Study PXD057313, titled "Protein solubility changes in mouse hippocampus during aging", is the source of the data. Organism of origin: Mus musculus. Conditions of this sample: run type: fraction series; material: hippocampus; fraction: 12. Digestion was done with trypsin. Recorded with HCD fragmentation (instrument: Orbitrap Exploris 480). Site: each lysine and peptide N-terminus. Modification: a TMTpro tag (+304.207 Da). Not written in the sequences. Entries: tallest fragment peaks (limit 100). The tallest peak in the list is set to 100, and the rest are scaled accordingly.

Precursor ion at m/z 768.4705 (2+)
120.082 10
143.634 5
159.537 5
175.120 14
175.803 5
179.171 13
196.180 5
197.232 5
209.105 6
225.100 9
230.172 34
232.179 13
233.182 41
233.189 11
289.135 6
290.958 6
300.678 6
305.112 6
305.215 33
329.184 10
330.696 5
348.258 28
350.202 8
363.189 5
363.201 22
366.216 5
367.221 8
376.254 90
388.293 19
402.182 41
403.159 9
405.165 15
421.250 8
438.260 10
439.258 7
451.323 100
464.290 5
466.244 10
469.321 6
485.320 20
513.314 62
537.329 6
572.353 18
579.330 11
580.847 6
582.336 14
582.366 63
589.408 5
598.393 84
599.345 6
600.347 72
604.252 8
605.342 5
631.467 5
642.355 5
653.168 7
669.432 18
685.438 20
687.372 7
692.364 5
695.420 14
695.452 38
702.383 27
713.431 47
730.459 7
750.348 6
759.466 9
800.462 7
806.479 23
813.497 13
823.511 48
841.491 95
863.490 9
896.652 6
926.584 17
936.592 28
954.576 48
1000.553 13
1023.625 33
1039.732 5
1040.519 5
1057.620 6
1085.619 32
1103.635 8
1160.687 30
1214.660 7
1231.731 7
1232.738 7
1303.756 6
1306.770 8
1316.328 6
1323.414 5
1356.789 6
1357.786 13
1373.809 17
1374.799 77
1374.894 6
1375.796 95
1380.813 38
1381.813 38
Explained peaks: 225.100: HS internal, 305.215: tag ion, 329.184: SIQ internal, 348.258: a1, 376.254: b1, 421.250: b5++, 451.323: y1, 466.244: HSIQ internal, 485.320: a2, 513.314: b2, 572.353: a3, 580.847: y7++, 582.336: b3-H2O, 582.366: y2, 600.347: b3, 685.438: a4, 695.420: b4-H2O, 695.452: y3, 713.431: b4, 759.466: prec-H2O++, 806.479: y4-NH3, 813.497: a5, 823.511: y4, 841.491: b5, 926.584: a6, 936.592: y5, 954.576: b6, 1023.625: y6, 1057.620: a7, 1085.619: b7, 1160.687: y7
Proposed sequence: AHSIQIMK
ID confidence: 99%
Calculated monoisotopic mass: 1534.9151 Da
Precursor mass error: +7.4 ppm
Share of listed intensity explained: 52%
Cleavages seen: 7 of 7
From protein: Large ribosomal subunit protein eL20 (Rpl18a, P62717)
Residues: 121-128